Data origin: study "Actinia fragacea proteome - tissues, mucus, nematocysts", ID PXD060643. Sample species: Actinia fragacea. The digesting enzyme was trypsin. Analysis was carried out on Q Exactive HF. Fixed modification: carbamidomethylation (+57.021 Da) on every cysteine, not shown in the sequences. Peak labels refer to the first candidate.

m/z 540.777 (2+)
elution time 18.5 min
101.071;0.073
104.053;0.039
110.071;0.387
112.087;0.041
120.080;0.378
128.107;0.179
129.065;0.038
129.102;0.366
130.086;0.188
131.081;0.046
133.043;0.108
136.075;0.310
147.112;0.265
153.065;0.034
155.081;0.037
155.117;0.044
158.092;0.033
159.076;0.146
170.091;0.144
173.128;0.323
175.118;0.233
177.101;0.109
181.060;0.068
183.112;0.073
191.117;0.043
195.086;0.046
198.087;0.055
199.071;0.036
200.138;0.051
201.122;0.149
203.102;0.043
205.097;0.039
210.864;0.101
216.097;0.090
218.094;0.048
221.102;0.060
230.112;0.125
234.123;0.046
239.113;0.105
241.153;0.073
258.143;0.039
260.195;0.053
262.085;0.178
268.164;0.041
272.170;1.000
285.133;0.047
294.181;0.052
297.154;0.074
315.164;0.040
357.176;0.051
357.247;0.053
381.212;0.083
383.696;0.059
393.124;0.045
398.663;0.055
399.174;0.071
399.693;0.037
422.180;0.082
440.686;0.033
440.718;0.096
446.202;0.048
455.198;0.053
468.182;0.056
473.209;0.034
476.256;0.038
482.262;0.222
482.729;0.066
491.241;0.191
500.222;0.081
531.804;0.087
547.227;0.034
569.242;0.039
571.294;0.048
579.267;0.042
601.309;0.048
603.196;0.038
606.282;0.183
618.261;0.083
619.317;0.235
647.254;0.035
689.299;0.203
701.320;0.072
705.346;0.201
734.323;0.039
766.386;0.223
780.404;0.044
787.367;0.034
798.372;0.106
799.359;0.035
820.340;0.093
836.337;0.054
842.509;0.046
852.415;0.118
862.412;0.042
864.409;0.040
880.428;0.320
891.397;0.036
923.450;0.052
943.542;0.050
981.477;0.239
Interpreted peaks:
| m/z | ion |
|---|---|
| 147.112 | y1 +K |
| 294.181 | y2 +F |
| 381.212 | y3 +S |
| 482.262 | y4 +T |
| 619.317 | y5 +H |
| 766.386 | y6 +F |
| 383.696 | y6^2+ |
| 880.428 | y7 +N |
| 440.718 | y7^2+ |
| 981.477 | y8 +T |
| 491.241 | y8^2+ |
| 201.122 | b2 +VT |
| 315.164 | b3 +N |
| 787.367 | b7 |
| 129.102 | y1-H2O |
| 130.086 | y1-NH3 |
| 601.309 | y5-H2O |
| 862.412 | y7-H2O |
| 482.729 | y8-NH3^2+ |
| 183.112 | b2-H2O |
| 297.154 | b3-H2O |
| 173.128 | a2 |
| 399.174 | int(NFH) |
| 473.209 | int(FHTS) |
| 500.222 | int(TNFH) |
| 110.071 | H immonium |
| 120.080 | F immonium |
Candidate: VTNFHTSFK
Probability: 99%
PTMs: none
Molecular formula: C50H73N13O14
Calculated mass: 1079.5400 Da
Explained intensity: 41%
Cleavages seen: 8 of 8
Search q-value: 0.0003
Measured neutral mass: 1079.539 Da
Residues the ladder does not order: none